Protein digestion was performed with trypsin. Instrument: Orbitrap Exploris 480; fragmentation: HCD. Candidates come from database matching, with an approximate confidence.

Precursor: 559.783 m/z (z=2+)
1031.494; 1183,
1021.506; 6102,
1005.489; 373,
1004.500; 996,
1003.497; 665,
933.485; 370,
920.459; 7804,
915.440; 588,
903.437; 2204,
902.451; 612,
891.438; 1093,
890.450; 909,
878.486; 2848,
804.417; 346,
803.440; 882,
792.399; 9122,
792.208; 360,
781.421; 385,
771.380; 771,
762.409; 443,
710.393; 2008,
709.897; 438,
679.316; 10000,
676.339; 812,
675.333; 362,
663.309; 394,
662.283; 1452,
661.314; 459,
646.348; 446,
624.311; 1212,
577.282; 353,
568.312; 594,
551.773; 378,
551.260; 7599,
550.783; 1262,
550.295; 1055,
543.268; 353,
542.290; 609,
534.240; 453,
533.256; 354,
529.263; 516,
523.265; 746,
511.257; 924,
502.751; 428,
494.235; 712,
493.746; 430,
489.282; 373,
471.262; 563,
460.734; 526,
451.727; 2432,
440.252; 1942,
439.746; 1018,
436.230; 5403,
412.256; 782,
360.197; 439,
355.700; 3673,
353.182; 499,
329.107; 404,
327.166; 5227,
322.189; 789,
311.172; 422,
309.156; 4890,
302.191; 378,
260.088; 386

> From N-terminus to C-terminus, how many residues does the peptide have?
9 residues.

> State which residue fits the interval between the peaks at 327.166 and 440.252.
They sit 113.086 apart, and that matches leucine or isoleucine (L/I) (residue mass 113.084).

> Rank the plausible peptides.
PTQIQN(+0.98)NFR, high, 98%

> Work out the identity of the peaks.
309.16  b3-H2O+
322.19  y2+
327.17  b3+
412.26  a4+
436.23  y3+
440.25  b4+
460.73  y7++
511.26  y8++
550.30  b5-H2O+
550.78  prec-H2O++
551.26  y4+
568.31  b5+
662.28  y5-NH3+
679.32  y5+
792.40  y6+
903.44  y7-NH3+
920.46  y7+
1003.50  y8-H2O+
1021.51  y8+

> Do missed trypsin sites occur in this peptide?
Missed cleavages: none.

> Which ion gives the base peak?
mz=679.316; ion=y5+; description=the last 5 residues (QNNFR), charge 1+

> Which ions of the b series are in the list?
b3, b4 and b5.

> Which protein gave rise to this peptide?
DNA-directed RNA polymerase subunit beta (rpoB, Q1D7U3), residues 2 to 10.